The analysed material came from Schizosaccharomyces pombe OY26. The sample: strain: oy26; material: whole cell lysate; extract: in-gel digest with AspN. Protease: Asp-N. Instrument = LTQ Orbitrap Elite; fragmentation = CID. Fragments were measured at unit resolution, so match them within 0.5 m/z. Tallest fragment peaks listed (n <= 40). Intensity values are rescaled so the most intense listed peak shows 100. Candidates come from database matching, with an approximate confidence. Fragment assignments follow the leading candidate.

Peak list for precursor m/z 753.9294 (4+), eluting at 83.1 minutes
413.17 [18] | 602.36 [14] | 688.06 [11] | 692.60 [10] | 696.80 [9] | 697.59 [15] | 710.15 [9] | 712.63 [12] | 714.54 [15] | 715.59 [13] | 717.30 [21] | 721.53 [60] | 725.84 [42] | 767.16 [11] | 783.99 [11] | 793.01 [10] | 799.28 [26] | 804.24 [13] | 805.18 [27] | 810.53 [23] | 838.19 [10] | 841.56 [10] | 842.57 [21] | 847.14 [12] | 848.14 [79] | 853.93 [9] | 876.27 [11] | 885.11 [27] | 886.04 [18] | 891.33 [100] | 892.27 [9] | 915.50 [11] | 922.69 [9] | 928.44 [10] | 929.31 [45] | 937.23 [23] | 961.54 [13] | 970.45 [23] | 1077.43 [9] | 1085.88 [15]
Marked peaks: 602.36 y_5; 848.14 y_21 3+; 891.33 y_22 3+; 1085.88 b_18 2+
Peptide call: DNLEIVKKRLNRPLTYSEKILYGHL
How sure: 90%
Calculated monoisotopic mass: 3011.6920 Da
Matched intensity: 25%
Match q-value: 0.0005
Organism: Schizosaccharomyces pombe
Measured neutral mass: 3011.688 Da